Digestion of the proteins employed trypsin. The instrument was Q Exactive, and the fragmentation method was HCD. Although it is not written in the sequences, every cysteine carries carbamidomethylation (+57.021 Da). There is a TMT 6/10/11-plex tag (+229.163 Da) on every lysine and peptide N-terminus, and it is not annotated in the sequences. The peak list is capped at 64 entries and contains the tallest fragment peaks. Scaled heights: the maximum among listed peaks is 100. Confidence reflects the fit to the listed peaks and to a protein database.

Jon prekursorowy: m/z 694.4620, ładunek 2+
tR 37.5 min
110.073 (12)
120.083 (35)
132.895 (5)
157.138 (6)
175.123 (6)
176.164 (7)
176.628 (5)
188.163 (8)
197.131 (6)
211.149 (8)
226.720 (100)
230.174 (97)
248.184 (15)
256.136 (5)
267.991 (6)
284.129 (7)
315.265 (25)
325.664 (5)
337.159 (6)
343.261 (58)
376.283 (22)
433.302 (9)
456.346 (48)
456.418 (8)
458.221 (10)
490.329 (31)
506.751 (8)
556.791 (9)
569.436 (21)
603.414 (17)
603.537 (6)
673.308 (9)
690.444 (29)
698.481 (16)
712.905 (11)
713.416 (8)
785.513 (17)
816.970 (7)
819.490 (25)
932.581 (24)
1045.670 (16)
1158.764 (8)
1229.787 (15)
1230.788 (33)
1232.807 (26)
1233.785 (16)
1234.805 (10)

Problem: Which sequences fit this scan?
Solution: LLLESLGGK (99%)

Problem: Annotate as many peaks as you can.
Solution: intact tag (230.17) | a_1 (315.27) | b_1 (343.26) | y_1 (376.28) | y_2 (433.30) | b_2 (456.35) | y_3 (490.33) | b_3 (569.44) | y_4 (603.41) | y_5 (690.44) | b_4 (698.48) | b_5 (785.51) | y_6 (819.49) | y_7 (932.58) | y_8 (1045.67)

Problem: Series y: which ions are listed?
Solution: y1, y2, y3, y4, y5, y6, y7 and y8.

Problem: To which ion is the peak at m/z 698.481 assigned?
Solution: Identity of m/z 698.481: b_4 - the first 4 residues (LLLE), charge 1+.

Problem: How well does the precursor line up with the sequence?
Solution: The calculated m/z equals 694.4499; accordingly, the error equals +17.5 ppm.